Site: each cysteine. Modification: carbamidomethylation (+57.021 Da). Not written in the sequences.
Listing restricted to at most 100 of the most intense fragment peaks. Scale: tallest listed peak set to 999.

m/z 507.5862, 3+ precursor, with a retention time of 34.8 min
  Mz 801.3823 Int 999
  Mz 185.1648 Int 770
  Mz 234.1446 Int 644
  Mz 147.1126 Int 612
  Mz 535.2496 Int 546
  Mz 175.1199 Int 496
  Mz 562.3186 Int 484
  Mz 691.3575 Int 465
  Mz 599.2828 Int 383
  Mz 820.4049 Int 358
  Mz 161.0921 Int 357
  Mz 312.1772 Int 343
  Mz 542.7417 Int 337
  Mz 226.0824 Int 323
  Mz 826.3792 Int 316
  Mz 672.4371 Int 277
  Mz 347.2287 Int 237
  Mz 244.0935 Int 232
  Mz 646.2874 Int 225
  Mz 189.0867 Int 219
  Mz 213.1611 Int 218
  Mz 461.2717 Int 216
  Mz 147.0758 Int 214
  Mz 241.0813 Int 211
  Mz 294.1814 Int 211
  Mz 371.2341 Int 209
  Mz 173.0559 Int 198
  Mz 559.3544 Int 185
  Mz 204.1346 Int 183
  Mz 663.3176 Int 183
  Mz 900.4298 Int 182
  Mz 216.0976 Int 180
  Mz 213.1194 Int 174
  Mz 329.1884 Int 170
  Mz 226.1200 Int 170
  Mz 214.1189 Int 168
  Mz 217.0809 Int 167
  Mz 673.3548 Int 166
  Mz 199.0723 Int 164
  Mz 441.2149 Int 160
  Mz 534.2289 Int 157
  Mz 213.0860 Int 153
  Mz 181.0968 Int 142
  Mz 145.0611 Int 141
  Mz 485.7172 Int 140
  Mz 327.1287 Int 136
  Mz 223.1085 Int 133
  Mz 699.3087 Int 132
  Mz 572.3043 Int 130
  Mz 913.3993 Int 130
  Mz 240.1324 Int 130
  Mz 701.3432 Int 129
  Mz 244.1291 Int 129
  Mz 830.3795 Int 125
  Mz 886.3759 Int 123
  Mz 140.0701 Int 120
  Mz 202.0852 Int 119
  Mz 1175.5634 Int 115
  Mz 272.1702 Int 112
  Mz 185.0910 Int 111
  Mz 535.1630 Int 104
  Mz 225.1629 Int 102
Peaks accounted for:
147.1126	y1 +K
234.1446	y2 +S
347.2287	y3 +L
461.2717	y4 +N
562.3186	y5 +T
691.3575	y6 +E
820.4049	y7 +E
572.3043	b6
701.3432	b7 +E
673.3548	y6-H2O
216.0976	int GAS
244.0935	int DGA
Interpretation: LKDGASEEETNLSK 99%
Theoretical neutral mass: 1519.7366 Da
Precursor error: +0.1 ppm
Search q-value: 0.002
Precursor neutral mass: 1519.737 Da
Order not fixed by the main ion series: L1-S6

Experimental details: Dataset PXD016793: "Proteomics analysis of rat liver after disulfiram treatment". The sample under study is from Rattus norvegicus. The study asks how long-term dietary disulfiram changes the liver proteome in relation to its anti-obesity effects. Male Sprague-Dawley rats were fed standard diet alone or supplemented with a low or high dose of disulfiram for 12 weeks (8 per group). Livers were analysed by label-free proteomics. Conditions of this sample: strain: Sprague-Dawley; material: liver; treatment: disulfiram; dose: 100 mg/kg body weight; medium: standard diet; time: 12 weeks. The peptides result from digestion with trypsin. Precursors were fragmented using HCD; instrument: Q Exactive.